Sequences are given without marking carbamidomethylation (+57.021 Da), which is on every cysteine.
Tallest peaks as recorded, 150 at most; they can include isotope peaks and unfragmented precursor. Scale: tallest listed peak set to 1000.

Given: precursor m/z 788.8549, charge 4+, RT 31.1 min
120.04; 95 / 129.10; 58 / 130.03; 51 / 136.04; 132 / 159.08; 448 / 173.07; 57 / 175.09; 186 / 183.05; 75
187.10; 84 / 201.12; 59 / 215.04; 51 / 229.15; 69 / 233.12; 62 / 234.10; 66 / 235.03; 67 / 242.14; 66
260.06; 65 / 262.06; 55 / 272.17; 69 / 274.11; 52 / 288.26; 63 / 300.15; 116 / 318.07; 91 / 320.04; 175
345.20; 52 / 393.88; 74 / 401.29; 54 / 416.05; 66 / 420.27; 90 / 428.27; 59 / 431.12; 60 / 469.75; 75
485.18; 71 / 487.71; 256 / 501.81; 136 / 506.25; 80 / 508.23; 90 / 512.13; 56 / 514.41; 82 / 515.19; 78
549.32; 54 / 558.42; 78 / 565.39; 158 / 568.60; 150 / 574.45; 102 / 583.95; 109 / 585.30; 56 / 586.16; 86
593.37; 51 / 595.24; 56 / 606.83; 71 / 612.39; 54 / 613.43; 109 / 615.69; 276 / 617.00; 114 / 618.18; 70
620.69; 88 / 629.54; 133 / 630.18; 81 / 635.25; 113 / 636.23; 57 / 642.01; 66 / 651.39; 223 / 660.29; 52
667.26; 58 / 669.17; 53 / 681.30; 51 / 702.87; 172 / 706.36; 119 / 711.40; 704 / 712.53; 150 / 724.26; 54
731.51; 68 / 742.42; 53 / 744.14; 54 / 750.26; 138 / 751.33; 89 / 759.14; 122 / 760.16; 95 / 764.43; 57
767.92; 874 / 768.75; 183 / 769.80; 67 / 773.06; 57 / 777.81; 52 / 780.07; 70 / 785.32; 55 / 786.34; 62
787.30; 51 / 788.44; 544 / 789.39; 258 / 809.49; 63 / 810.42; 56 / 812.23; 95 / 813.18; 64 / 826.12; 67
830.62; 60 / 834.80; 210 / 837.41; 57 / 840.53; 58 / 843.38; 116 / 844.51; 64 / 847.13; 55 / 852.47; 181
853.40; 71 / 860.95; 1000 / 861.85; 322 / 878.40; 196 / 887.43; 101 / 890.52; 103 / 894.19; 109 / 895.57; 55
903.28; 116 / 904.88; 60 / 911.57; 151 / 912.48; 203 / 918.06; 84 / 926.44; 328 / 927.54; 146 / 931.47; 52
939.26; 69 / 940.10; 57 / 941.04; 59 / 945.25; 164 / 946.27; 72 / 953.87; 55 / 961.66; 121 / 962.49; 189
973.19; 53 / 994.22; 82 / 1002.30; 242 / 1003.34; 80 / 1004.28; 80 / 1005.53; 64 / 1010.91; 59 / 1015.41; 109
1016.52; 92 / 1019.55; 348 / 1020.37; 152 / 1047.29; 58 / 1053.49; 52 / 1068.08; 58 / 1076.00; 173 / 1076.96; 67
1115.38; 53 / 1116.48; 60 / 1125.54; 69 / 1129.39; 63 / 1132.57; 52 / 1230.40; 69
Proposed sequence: DGM[Oxidation]VTMHDVLDAMWLYENHKDESMLR
Certainty: high
Could also be: DGMVTM[Oxidation]HDVLDAMWLYENHKDESMLR (very low)
Too few site-determining ions to place the modification firmly.
Modifications: oxidation on M3; Chemical formula: C134H206N36O44S4; Error: +1.1 ppm; Precursor neutral mass: 3151.390 Da
Annotation (first sequence): 136.04 = Imm-Y, 159.08 = Imm-W, 173.07 = b2, 175.09 = y1, 288.26 = y2, 320.04 = b3, 501.81 = b9²⁺, 506.25 = y4, 508.23 = y8²⁺, 565.39 = y9²⁺, 574.45 = y13³⁺, 615.69 = b11²⁺, 635.25 = y5, 636.23 = y5 isotope, 651.39 = b12²⁺ or b6, 711.40 = y11²⁺, 750.26 = y6, 767.92 = y12²⁺, 860.95 = y13²⁺, 878.40 = y7, 903.28 = b8, 926.44 = y14²⁺, 945.25 = y23³⁺, 1002.30 = b9, 1003.34 = b9 isotope, 1015.41 = y8, 1019.55 = y16²⁺, 1076.00 = y17²⁺, 1115.38 = b10, 1230.40 = b11

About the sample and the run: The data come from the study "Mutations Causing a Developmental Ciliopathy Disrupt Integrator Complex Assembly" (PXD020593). The study's record names Drosophila melanogaster and Homo sapiens. The study identifies INTS13 germline variants in families with an oral-facial-digital ciliopathy and tests how they affect Integrator complex assembly. These runs are affinity pull-downs from nuclear extracts of S2 cells expressing tagged wild-type INTS13, the two patient-derived INTS13 variants, or INTS15, compared with control pull-downs, to identify co-purifying Integrator subunits. Proteins were proteolysed with trypsin. Acquired on Orbitrap Fusion. Fragment masses are of low resolution, good to about 0.5 m/z.